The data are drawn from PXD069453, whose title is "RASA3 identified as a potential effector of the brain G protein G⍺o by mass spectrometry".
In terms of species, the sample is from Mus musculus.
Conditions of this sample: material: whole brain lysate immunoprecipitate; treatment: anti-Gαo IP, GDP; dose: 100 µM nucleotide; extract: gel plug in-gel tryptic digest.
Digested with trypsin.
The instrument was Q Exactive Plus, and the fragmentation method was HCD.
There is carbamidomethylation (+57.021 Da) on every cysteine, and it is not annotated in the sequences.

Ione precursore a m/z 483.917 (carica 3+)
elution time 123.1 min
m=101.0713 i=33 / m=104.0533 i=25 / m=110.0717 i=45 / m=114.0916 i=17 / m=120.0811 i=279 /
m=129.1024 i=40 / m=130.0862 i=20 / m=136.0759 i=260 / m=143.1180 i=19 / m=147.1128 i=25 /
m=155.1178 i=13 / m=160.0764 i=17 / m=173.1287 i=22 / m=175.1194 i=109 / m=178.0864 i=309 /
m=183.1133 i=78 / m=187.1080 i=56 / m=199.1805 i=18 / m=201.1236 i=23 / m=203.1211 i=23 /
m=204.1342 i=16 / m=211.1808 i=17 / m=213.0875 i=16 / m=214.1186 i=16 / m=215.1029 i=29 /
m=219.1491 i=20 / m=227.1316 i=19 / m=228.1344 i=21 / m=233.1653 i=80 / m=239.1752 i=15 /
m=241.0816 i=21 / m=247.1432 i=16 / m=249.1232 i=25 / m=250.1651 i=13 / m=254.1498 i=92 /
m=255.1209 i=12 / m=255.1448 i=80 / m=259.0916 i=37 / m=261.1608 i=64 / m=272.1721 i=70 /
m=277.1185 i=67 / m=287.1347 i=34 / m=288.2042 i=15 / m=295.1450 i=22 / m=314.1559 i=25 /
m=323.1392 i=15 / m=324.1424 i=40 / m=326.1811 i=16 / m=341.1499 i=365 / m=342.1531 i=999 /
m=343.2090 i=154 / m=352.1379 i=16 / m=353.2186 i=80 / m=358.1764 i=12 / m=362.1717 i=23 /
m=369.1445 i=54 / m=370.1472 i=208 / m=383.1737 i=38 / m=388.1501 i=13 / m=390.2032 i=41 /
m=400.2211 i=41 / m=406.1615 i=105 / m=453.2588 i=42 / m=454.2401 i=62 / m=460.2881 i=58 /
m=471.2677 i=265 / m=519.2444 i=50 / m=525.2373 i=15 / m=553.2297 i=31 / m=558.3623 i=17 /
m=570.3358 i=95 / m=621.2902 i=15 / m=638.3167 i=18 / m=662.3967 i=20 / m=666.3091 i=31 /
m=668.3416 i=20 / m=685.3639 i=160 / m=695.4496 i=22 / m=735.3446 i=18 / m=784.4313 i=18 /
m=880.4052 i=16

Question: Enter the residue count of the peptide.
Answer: 12 residues.

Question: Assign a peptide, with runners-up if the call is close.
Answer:
1. IFEEFVDVQAPR - 0.99

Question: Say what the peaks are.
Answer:
175.1194 → y1
272.1721 → y2
343.2090 → y3
471.2677 → y4
570.3358 → y5
685.3639 → y6
784.4313 → y7
261.1608 → b2
390.2032 → b3
519.2444 → b4
666.3091 → b5
880.4052 → b7
255.1448 → y2-NH3
326.1811 → y3-NH3
453.2588 → y4-H2O
454.2401 → y4-NH3
668.3416 → y6-NH3
233.1653 → a2
638.3167 → a5
362.1717 → int. FVD
388.1501 → int. FEE-H2O
406.1615 → int. FEE
553.2297 → int. FEEF
101.0713 → immonium Q
120.0811 → immonium F

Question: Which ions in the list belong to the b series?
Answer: b2, b3, b4, b5 and b7.

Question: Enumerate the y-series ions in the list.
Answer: y1, y2, y3, y4, y5, y6 and y7.